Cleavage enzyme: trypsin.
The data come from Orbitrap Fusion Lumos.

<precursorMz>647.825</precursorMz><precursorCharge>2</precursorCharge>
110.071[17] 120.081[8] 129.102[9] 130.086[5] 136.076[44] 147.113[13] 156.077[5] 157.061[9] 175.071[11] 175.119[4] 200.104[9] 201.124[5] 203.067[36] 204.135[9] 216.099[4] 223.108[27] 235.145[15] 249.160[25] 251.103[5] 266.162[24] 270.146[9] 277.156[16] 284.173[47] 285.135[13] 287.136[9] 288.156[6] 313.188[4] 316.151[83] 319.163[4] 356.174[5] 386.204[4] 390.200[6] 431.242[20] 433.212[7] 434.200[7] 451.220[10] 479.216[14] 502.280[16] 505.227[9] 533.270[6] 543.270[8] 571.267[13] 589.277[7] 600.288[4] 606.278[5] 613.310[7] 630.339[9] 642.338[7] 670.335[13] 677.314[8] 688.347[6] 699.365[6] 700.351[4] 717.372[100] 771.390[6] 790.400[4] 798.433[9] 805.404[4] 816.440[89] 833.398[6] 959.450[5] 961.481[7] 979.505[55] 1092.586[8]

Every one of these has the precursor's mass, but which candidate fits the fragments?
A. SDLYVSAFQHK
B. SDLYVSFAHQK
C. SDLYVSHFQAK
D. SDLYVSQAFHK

SDLYVSQAFHK, labeled D. Matched b and y ions by option: 10 for A, 9 for B, 9 for C and 12 for D.

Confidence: very high, 99%
Peaks accounted for: 110.071 -> immonium H, 120.081 -> immonium F, 129.102 -> y1-H2O, 130.086 -> y1-NH3, 136.076 -> immonium Y, 147.113 -> y1, 175.071 -> a2, 200.104 -> internal QA, 203.067 -> b2, 216.099 -> internal SQ, 249.160 -> internal LY-CO, 266.162 -> y2-H2O, 277.156 -> internal LY, 284.173 -> y2, 285.135 -> internal FH, 287.136 -> internal SQA, 288.156 -> a3, 316.151 -> b3, 356.174 -> internal AFH, 386.204 -> internal VSQA, 431.242 -> y3, 451.220 -> a4, 479.216 -> b4, 502.280 -> y4, 613.310 -> y5-NH3, 630.339 -> y5, 699.365 -> y6-H2O, 700.351 -> y6-NH3, 717.372 -> y6, 798.433 -> y7-H2O, 816.440 -> y7, 979.505 -> y8, 1092.586 -> y9